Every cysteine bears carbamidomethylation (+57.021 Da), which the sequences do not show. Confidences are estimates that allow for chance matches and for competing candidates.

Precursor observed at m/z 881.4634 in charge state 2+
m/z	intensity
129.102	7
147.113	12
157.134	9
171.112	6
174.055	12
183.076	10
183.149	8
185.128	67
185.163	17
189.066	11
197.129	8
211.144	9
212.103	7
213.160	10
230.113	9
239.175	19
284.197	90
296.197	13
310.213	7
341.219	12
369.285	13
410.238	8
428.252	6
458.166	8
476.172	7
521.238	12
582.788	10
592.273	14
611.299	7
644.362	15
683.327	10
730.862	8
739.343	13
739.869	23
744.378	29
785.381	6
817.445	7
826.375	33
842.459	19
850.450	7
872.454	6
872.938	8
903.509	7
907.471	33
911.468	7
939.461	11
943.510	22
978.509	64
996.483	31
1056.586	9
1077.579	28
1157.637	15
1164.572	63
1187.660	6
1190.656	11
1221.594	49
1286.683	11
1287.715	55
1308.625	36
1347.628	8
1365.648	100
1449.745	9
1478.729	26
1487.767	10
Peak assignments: 147.113 is y1+ +K, 521.238 is y5+, 592.273 is y6+ +A, 739.343 is y7+ +F, 826.375 is y8+ +S, 939.461 is y9+ +L, 996.483 is y10+ +G, 1164.572 is y12+ +PA, 582.788 is y12++, 1221.594 is y13+ +G, 611.299 is y13++, 1308.625 is y14+ +S, 1365.648 is y15+ +G, 683.327 is y15++, 1478.729 is y16+ +I, 739.869 is y16++, 185.128 is b2+ +IA, 284.197 is b3+ +V, 129.102 is y1-H2O+, 1347.628 is y15-H2O+, 730.862 is y16-H2O++, 157.134 is a2+, 872.454 is p-H2O++, 171.112 is int. AV, 185.163 is int. VI-CO, 213.160 is int. VI, 341.219 is int. AVIG
Top candidate: IAVIGSGPAGLSFAGDMAK
Conf.: 0.99
Modifications: none
Elemental formula: C78H128N20O24S
Monoisotopic mass: 1760.9131 Da
Precursor error: -0.5 ppm
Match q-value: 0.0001
Neutral mass: 1760.912 Da
Further peaks fit a co-eluting peptide: ITVYETITPAVADLEK [z=2] - 842.459 is y8+, 943.510 is y9+, 1056.586 is y10+, 1157.637 is y11+, 1286.683 is y12+, 1449.745 is y13+

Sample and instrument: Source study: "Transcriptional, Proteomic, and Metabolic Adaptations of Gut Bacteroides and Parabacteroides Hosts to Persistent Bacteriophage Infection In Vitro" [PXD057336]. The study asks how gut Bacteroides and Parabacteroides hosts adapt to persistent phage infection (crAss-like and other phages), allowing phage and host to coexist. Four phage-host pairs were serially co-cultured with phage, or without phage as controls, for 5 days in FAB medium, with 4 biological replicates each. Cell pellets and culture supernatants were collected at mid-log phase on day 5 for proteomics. The digest was prepared with trypsin. Instrument: Orbitrap Exploris 480 (fragmentation by HCD).